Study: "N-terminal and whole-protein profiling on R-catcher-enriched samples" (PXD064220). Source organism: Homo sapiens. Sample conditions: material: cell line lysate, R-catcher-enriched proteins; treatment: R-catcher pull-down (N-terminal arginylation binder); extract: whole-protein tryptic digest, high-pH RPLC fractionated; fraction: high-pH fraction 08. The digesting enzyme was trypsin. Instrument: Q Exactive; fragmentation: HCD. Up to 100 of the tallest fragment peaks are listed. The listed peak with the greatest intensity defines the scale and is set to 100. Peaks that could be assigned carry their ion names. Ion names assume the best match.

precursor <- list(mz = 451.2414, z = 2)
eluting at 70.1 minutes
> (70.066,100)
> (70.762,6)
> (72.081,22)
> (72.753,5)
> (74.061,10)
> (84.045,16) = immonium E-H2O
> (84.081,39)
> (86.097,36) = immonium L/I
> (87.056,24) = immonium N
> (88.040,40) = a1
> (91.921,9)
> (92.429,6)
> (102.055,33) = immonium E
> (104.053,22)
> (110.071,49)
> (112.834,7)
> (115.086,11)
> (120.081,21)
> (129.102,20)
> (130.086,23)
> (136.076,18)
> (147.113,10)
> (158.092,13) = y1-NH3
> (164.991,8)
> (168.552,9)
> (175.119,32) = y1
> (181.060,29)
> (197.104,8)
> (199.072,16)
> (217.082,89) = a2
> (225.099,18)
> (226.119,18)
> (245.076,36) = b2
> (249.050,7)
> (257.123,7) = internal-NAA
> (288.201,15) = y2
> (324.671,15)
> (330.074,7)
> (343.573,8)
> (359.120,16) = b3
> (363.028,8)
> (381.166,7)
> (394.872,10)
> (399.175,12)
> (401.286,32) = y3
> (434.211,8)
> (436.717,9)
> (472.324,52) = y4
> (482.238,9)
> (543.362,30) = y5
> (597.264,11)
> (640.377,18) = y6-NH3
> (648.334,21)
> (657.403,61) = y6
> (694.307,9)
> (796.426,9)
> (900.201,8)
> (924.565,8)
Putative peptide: DENAALIR [0.99]
Mods: none | Formula: C37H64N12O14 | Monoisotopic mass: 900.4665 Da | Cleavages seen: 6 of 7 | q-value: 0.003 | Protein match: Protein phosphatase 1 regulatory subunit 12C (PPP1R12C, Q9BZL4) | Position in protein: 768-775